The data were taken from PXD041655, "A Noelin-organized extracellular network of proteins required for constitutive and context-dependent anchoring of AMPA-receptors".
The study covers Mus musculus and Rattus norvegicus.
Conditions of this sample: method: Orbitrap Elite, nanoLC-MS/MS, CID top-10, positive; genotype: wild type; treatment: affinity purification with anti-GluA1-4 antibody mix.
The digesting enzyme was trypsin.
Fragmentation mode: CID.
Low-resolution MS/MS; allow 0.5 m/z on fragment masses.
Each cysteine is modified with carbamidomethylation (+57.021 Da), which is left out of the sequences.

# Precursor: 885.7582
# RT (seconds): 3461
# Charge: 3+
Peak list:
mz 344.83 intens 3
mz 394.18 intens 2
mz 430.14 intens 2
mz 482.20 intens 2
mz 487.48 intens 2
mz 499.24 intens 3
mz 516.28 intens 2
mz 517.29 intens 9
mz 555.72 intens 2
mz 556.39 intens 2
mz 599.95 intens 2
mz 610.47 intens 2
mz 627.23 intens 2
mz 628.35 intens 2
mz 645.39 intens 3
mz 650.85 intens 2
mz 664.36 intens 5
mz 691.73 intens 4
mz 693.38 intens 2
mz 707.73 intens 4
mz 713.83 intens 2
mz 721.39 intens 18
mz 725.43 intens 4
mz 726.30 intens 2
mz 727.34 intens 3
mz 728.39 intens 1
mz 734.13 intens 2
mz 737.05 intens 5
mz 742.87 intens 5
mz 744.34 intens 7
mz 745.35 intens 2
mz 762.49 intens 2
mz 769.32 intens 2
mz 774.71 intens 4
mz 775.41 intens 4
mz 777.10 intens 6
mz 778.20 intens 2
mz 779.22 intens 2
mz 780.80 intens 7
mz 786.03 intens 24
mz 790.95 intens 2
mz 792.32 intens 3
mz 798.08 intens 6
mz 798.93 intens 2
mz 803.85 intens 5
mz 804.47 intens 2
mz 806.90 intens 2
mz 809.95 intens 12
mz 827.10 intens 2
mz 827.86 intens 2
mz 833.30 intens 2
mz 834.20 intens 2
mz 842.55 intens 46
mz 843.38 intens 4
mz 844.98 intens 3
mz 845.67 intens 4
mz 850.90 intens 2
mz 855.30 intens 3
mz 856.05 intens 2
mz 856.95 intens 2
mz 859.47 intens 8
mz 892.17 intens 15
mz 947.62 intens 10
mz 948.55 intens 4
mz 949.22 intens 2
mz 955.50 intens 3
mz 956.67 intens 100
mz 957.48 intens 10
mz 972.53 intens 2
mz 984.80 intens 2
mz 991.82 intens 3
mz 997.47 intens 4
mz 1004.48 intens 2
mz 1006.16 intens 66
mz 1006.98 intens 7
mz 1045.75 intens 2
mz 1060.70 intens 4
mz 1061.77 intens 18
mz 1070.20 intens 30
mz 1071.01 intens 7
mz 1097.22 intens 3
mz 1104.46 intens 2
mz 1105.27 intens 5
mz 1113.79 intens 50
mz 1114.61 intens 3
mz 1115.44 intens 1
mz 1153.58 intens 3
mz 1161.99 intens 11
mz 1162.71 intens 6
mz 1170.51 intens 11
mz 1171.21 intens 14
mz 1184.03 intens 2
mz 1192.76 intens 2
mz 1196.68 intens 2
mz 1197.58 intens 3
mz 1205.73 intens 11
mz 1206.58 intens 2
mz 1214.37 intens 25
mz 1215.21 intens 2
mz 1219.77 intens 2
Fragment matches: {"956.67": "y16^2", "1006.16": "y17^2", "1113.79": "y19^2", "842.55": "y14^2", "1070.20": "y18^2", "1214.37": "y21^2 or b11", "786.03": "y13^2", "721.39": "y12^2", "892.17": "y15^2", "809.95": "y21^3", "1170.51": "y20^2", "1161.99": "y20-17^2 or y20-18^2", "947.62": "y16-18^2", "517.29": "b5", "744.34": "b7", "664.36": "y11^2", "645.39": "b6", "727.34": "b7-17", "499.24": "b5-18", "745.35": "b7 13C", "728.39": "b7-17 13C"}
Peptide matches: {"[Formyl]-SISNSQVEVLENCGHSVVMERPR": "65%", "S[Formyl]ISNSQVEVLENCGHSVVMERPR": "10%", "SIS[Formyl]NSQVEVLENCGHSVVMERPR": "10%"}
The peaks do not settle the modification site.
Protein: Monoacylglycerol lipase ABHD6 (Abhd6, Q8R2Y0); Protein positions: 292-314; Species: Mus musculus